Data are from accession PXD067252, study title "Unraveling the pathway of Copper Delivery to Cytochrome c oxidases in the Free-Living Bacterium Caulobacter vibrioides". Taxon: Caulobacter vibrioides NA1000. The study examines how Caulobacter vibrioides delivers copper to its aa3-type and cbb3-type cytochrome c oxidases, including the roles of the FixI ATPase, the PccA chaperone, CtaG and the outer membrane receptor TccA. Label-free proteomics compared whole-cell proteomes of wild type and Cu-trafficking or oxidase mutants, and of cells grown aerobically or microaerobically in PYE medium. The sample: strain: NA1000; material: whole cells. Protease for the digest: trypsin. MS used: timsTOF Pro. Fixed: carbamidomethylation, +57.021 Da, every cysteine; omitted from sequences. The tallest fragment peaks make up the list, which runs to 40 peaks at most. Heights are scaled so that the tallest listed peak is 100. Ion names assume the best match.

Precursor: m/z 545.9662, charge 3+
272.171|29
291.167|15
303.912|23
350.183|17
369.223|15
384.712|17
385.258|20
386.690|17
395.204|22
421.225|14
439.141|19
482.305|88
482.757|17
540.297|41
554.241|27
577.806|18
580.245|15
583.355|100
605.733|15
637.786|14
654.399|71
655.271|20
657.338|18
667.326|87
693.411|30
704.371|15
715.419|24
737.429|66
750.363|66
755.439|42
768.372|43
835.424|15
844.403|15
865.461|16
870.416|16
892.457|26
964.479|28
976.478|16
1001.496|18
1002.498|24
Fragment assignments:
mz,ion
272.171,y2 +PR
385.258,y3 +I
482.305,y4 +P
583.355,y5 +T
654.399,y6 +A
755.439,y7 +T
554.241,b5
667.326,b6 +L
768.372,b7 +T
577.806,b11^2
737.429,y7-18
369.223,y7-18^2
750.363,b7-18
964.479,b9-18
482.757,b9-18^2
540.297,parent-17^3
Call: ADVHMLTLTATPIPR
Est. probability: 0.99
Could also be: none in contention
PTMs: none; Theoretical neutral mass: 1634.8814 Da; Mass error: -2.8 ppm; Intensity explained: 63%; Bonds covered: 9 of 14; Protein: Transcription-repair-coupling factor (mfd, A0A0H3C9F5); Residues: 753-767; Order not fixed by the main ion series: A1-M5, P14-R15